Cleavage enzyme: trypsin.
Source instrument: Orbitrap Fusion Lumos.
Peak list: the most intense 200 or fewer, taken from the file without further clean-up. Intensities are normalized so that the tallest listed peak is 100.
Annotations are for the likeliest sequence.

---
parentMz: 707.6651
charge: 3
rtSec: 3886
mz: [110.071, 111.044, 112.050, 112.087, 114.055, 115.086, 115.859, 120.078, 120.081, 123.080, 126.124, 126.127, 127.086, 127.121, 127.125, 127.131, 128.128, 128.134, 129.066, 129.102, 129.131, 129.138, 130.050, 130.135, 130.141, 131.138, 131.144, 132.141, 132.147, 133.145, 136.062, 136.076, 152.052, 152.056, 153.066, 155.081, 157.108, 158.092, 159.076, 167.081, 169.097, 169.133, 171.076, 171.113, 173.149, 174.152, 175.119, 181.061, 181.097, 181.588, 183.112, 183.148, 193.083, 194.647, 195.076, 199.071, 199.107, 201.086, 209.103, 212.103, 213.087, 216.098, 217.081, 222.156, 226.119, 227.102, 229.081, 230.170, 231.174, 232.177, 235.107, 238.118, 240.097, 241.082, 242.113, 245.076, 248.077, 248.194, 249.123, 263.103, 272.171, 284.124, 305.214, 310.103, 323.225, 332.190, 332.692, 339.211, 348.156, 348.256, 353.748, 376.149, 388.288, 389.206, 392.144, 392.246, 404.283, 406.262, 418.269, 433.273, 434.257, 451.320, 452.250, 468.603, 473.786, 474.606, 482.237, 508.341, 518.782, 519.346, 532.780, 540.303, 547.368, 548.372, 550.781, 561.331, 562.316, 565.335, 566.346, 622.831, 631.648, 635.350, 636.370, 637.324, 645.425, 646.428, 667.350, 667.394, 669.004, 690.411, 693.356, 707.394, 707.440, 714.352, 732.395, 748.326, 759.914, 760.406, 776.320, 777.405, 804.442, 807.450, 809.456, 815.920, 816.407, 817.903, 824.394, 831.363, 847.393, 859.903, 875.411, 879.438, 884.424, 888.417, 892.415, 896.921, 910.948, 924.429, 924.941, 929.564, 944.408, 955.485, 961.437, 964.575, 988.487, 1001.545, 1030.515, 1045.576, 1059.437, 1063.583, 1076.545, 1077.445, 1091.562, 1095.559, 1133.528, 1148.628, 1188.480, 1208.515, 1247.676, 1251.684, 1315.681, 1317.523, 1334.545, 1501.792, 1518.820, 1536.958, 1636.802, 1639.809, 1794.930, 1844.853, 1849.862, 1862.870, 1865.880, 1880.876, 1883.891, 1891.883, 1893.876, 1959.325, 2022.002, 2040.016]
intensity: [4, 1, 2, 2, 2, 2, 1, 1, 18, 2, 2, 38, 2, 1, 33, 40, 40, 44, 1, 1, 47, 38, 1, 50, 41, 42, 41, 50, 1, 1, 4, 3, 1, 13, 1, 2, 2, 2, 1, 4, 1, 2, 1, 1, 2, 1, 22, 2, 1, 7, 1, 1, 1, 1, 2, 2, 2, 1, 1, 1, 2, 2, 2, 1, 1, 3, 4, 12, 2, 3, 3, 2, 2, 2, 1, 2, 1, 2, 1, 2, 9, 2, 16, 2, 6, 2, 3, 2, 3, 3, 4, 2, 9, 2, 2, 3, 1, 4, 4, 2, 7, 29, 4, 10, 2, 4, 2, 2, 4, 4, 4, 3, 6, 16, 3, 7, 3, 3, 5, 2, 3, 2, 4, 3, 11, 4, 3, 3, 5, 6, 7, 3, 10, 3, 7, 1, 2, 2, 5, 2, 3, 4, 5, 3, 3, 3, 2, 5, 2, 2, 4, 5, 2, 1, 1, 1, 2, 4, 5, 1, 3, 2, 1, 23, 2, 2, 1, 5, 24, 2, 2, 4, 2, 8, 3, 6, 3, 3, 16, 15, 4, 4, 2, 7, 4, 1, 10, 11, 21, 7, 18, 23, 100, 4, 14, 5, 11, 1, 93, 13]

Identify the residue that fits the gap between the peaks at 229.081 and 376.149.
The gap is 147.068, which matches phenylalanine (F), residue mass 147.068.

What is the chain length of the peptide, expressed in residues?
14 residues long.

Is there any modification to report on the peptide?
Modified: yes (acetylation on the N-terminus, phosphorylation on S8 and a TMTpro tag on K12).

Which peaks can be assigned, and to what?
175.119 (y(1) +R); 353.748 (y(3)²⁺ +K(tmtpro)V); 418.269 (y(4)²⁺ +E); 964.575 (y(5) +E); 540.303 (y(6)²⁺ +D); 114.055 (b(1) +(ac)-A); 229.081 (b(2) +D); 376.149 (b(3) +F); 776.320 (b(6) +EDR); 157.108 (y(1)-H2O); 158.092 (y(1)-NH3); 473.786 (y(5)-H2O²⁺); 1148.628 (y(7)-H3PO4); 1518.820 (y(10)-H3PO4); 759.914 (y(10)-H3PO4²⁺); 1794.930 (y(12)-H3PO4); 955.485 (y(13)-H3PO4²⁺); 944.408 (b(8)-H3PO4); 1059.437 (b(9)-H3PO4); 1188.480 (b(10)-H3PO4); 1317.523 (b(11)-H3PO4); 875.411 (b(12)-H3PO4²⁺); 924.941 (b(13)-H3PO4²⁺); 201.086 (a(2)); 348.156 (a(3)); 748.326 (a(6)); 392.144 (int. DFE); 112.087 (imm(R-NH3)); 120.081 (imm(F)); 305.214 (tag ion); 126.124 (reporter); 126.127 (reporter); 127.121 (reporter); 127.125 (reporter); 127.131 (reporter); 128.128 (reporter); 128.134 (reporter); 129.131 (reporter); 129.138 (reporter); 130.135 (reporter); 130.141 (reporter); 131.138 (reporter); 131.144 (reporter); 132.141 (reporter); 132.147 (reporter); 133.145 (reporter)

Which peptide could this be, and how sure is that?
(ac)-ADFEDRVS(ph)DEEK(tmtpro)VR
Probability: 99%